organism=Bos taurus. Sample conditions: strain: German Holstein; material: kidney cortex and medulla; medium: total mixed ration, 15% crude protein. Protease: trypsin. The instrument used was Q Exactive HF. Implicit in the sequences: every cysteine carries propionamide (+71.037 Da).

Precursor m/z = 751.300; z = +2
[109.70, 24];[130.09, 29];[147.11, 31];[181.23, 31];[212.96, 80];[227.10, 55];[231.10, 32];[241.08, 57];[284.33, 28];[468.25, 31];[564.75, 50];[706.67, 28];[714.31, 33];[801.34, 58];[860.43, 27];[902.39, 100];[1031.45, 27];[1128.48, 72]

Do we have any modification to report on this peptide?
Nope.

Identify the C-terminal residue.
K = lysine.

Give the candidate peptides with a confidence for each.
{"EEDPETSMDSYAK": "99%"}

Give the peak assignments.
y1 147.11
y4 468.25
y6 714.31
y7 801.34
y8 902.39
y9 1031.45
y10 1128.48
y10++ 564.75
y1-NH3 130.09
b2-H2O 241.08
a2 231.10
internal PE 227.10

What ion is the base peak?
Identity of m/z 902.39: y8 - the last 8 residues (TSMDSYAK), charge 1+.

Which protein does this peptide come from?
Carnitine O-palmitoyltransferase 1, muscle isoform (CPT1A, A0A3Q1M507), residues 429 to 441.